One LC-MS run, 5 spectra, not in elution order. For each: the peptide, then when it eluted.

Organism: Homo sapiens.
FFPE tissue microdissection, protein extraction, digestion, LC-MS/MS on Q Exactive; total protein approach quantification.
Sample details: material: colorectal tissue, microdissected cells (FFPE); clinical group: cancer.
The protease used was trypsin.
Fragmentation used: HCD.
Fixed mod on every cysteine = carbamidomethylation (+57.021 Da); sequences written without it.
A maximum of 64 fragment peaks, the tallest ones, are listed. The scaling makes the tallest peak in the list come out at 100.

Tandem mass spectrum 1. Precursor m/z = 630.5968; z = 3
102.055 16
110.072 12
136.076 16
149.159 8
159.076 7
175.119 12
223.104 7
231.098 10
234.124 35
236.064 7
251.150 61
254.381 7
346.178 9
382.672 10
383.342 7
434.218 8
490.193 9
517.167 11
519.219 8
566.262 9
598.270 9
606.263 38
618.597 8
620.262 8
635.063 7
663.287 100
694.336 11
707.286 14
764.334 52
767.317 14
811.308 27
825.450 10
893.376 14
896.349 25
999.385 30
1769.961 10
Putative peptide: LHPCGSDETETGGDCVR - confident, 99%
Matched peaks:
102.055 16 imm. E
110.072 12 imm. H
136.076 16 unassigned
149.159 8 unassigned
159.076 7 int TG
175.119 12 y(1)
223.104 7 unassigned
231.098 10 int ET
234.124 35 unassigned
236.064 7 unassigned
251.150 61 b(2)
254.381 7 unassigned
346.178 9 unassigned
382.672 10 y(7)(2+)
383.342 7 unassigned
434.218 8 y(3)
490.193 9 unassigned
517.167 11 int PCGSD
519.219 8 unassigned
566.262 9 unassigned
598.270 9 unassigned
606.263 38 y(5)
618.597 8 unassigned
620.262 8 unassigned
635.063 7 unassigned
663.287 100 y(6)
694.336 11 unassigned
707.286 14 unassigned
764.334 52 y(7)
767.317 14 b(7)
811.308 27 y(15)-H2O(2+)
825.450 10 unassigned
893.376 14 y(8)
896.349 25 b(8)
999.385 30 unassigned
1769.961 10 unassigned
Eluted at 48.7 min

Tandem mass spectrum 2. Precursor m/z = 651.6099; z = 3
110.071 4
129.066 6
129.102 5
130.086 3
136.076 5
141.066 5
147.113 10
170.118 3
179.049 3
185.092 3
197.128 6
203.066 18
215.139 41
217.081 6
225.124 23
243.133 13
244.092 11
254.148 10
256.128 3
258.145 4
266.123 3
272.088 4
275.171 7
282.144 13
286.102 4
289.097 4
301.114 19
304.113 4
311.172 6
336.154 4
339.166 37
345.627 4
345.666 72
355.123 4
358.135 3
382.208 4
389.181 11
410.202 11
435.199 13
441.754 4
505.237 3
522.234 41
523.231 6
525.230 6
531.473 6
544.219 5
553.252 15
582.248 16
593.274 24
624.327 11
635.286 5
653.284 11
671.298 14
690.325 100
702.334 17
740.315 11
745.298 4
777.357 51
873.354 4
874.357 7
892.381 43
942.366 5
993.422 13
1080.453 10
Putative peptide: ELGGADGASDSTDSPASCQK - confident, 99%
Matched peaks:
110.071 4 unassigned
129.066 6 int GA
129.102 5 y(1)-H2O
130.086 3 y(1)-NH3
136.076 5 unassigned
141.066 5 unassigned
147.113 10 y(1)
170.118 3 unassigned
179.049 3 unassigned
185.092 3 int SP
197.128 6 unassigned
203.066 18 int SD
215.139 41 a(2)
217.081 6 int TD
225.124 23 b(2)-H2O
243.133 13 b(2)
244.092 11 int GAD
254.148 10 unassigned
256.128 3 int SPA
258.145 4 y(2)-NH3
266.123 3 unassigned
272.088 4 unassigned
275.171 7 y(2)
282.144 13 b(3)-H2O
286.102 4 int DST-H2O
289.097 4 int CQ
301.114 19 int GGAD
304.113 4 int DST
311.172 6 unassigned
336.154 4 unassigned
339.166 37 b(4)-H2O
345.627 4 unassigned
345.666 72 y(6)(2+)
355.123 4 unassigned
358.135 3 unassigned
382.208 4 unassigned
389.181 11 y(7)(2+)
410.202 11 b(5)-H2O
435.199 13 y(3)
441.754 4 unassigned
505.237 3 unassigned
522.234 41 y(4)
523.231 6 unassigned
525.230 6 b(6)-H2O
531.473 6 unassigned
544.219 5 int PASCQ
553.252 15 unassigned
582.248 16 b(7)-H2O
593.274 24 y(5)
624.327 11 unassigned
635.286 5 unassigned
653.284 11 b(8)-H2O
671.298 14 b(8)
690.325 100 y(6)
702.334 17 unassigned
740.315 11 b(9)-H2O
745.298 4 unassigned
777.357 51 y(7)
873.354 4 b(10)
874.357 7 unassigned
892.381 43 y(8)
942.366 5 b(11)-H2O
993.422 13 y(9)
1080.453 10 y(10)
Eluted at 52.2 min

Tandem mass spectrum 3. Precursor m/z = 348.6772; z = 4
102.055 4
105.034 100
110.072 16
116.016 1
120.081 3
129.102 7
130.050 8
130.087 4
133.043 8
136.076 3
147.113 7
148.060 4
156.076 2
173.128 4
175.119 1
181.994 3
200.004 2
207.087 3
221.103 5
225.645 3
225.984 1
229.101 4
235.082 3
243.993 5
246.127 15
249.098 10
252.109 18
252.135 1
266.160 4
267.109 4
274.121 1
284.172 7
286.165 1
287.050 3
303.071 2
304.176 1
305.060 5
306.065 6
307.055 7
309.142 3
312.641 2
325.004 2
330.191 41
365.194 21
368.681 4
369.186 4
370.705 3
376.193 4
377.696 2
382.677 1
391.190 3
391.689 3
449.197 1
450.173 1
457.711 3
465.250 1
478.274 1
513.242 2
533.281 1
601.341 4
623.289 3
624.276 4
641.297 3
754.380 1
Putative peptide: HNIICLQNDHK - confident, 99%
Matched peaks:
102.055 4 unassigned
105.034 100 unassigned
110.072 16 imm. H
116.016 1 unassigned
120.081 3 unassigned
129.102 7 y(1)-H2O
130.050 8 unassigned
130.087 4 y(1)-NH3
133.043 8 imm. C(cam)
136.076 3 unassigned
147.113 7 y(1)
148.060 4 unassigned
156.076 2 unassigned
173.128 4 unassigned
175.119 1 unassigned
181.994 3 unassigned
200.004 2 unassigned
207.087 3 unassigned
221.103 5 unassigned
225.645 3 unassigned
225.984 1 unassigned
229.101 4 unassigned
235.082 3 b(2)-NH3
243.993 5 unassigned
246.127 15 unassigned
249.098 10 unassigned
252.109 18 b(2)
252.135 1 y(6)(3+)
266.160 4 y(2)-H2O
267.109 4 unassigned
274.121 1 unassigned
284.172 7 y(2)
286.165 1 unassigned
287.050 3 unassigned
303.071 2 unassigned
304.176 1 unassigned
305.060 5 unassigned
306.065 6 unassigned
307.055 7 unassigned
309.142 3 unassigned
312.641 2 y(5)-NH3(2+)
325.004 2 unassigned
330.191 41 unassigned
365.194 21 b(3)
368.681 4 unassigned
369.186 4 y(6)-NH3(2+)
370.705 3 unassigned
376.193 4 unassigned
377.696 2 y(6)(2+)
382.677 1 unassigned
391.190 3 unassigned
391.689 3 unassigned
449.197 1 y(7)-NH3(2+)
450.173 1 unassigned
457.711 3 y(7)(2+)
465.250 1 unassigned
478.274 1 b(4)
513.242 2 y(4)
533.281 1 unassigned
601.341 4 unassigned
623.289 3 b(10)(2+)
624.276 4 y(5)-NH3
641.297 3 y(5)
754.380 1 y(6)
Eluted at 59.4 min

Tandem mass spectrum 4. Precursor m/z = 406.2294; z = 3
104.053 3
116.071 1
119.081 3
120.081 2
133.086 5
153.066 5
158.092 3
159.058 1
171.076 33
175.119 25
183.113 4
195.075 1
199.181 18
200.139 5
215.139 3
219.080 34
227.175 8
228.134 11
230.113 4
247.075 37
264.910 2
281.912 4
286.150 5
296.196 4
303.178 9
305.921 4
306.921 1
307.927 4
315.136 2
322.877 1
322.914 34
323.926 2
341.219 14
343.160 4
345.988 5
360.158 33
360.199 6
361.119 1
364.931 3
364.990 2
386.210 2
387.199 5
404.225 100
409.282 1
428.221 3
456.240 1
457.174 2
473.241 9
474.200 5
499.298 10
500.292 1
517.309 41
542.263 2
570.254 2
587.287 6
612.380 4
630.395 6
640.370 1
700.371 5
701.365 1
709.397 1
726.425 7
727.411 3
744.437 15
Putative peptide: DMLINILTQR - confident, 99%
Matched peaks:
104.053 3 imm. M
116.071 1 unassigned
119.081 3 unassigned
120.081 2 unassigned
133.086 5 unassigned
153.066 5 unassigned
158.092 3 y(1)-NH3
159.058 1 unassigned
171.076 33 unassigned
175.119 25 y(1)
183.113 4 unassigned
195.075 1 unassigned
199.181 18 int LI-CO
200.139 5 int IN-CO
215.139 3 int LT
219.080 34 a(2)
227.175 8 int LI
228.134 11 int IN
230.113 4 int TQ
247.075 37 b(2)
264.910 2 unassigned
281.912 4 unassigned
286.150 5 y(2)-NH3
296.196 4 unassigned
303.178 9 y(2)
305.921 4 unassigned
306.921 1 unassigned
307.927 4 unassigned
315.136 2 unassigned
322.877 1 unassigned
322.914 34 unassigned
323.926 2 unassigned
341.219 14 int LIN
343.160 4 unassigned
345.988 5 unassigned
360.158 33 b(3)
360.199 6 unassigned
361.119 1 unassigned
364.931 3 unassigned
364.990 2 unassigned
386.210 2 y(3)-H2O
387.199 5 y(3)-NH3
404.225 100 y(3)
409.282 1 unassigned
428.221 3 unassigned
456.240 1 unassigned
457.174 2 unassigned
473.241 9 b(4)
474.200 5 unassigned
499.298 10 y(4)-H2O
500.292 1 unassigned
517.309 41 y(4)
542.263 2 unassigned
570.254 2 b(5)-NH3
587.287 6 b(5)
612.380 4 y(5)-H2O
630.395 6 y(5)
640.370 1 unassigned
700.371 5 b(6)
701.365 1 unassigned
709.397 1 unassigned
726.425 7 y(6)-H2O
727.411 3 y(6)-NH3
744.437 15 y(6)
Eluted at 192.1 min

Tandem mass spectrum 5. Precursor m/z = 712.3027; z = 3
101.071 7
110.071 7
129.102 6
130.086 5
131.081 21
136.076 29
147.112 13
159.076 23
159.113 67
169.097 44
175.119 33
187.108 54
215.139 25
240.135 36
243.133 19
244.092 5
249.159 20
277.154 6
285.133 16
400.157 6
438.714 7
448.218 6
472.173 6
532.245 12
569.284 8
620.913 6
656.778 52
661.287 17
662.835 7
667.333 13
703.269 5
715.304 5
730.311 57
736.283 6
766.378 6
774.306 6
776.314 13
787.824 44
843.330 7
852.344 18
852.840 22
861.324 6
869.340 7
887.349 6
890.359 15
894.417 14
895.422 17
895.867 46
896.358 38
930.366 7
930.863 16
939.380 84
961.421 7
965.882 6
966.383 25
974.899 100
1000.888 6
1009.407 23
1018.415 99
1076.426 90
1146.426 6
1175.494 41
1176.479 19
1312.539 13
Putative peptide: VSASSEN[Deamidated]FHVGENDENQDR - confident, 99%
Matched peaks:
101.071 7 imm. Q
110.071 7 imm. H
129.102 6 unassigned
130.086 5 unassigned
131.081 21 int SA-CO
136.076 29 unassigned
147.112 13 unassigned
159.076 23 int SA
159.113 67 a(2)
169.097 44 b(2)-H2O
175.119 33 y(1)
187.108 54 b(2)
215.139 25 unassigned
240.135 36 b(3)-H2O
243.133 19 unassigned
244.092 5 int EN
249.159 20 unassigned
277.154 6 unassigned
285.133 16 int FH
400.157 6 unassigned
438.714 7 unassigned
448.218 6 unassigned
472.173 6 unassigned
532.245 12 y(4)
569.284 8 unassigned
620.913 6 unassigned
656.778 52 y(11)(2+)
661.287 17 y(5)
662.835 7 unassigned
667.333 13 unassigned
703.269 5 unassigned
715.304 5 unassigned
730.311 57 y(12)(2+)
736.283 6 unassigned
766.378 6 unassigned
774.306 6 unassigned
776.314 13 y(6)
787.824 44 y(13)(2+)
843.330 7 y(14)-H2O(2+)
852.344 18 y(14)(2+)
852.840 22 y(14)(2+) M+1
861.324 6 unassigned
869.340 7 unassigned
887.349 6 y(15)-NH3(2+)
890.359 15 y(7)
894.417 14 unassigned
895.422 17 unassigned
895.867 46 y(15)(2+)
896.358 38 unassigned
930.366 7 y(16)-H2O(2+)
930.863 16 y(16)-NH3(2+)
939.380 84 y(16)(2+)
961.421 7 unassigned
965.882 6 y(17)-H2O(2+)
966.383 25 y(17)-NH3(2+)
974.899 100 y(17)(2+)
1000.888 6 unassigned
1009.407 23 y(18)-H2O(2+)
1018.415 99 y(18)(2+)
1076.426 90 y(9)
1146.426 6 unassigned
1175.494 41 y(10)
1176.479 19 unassigned
1312.539 13 y(11)
Eluted at 73.7 min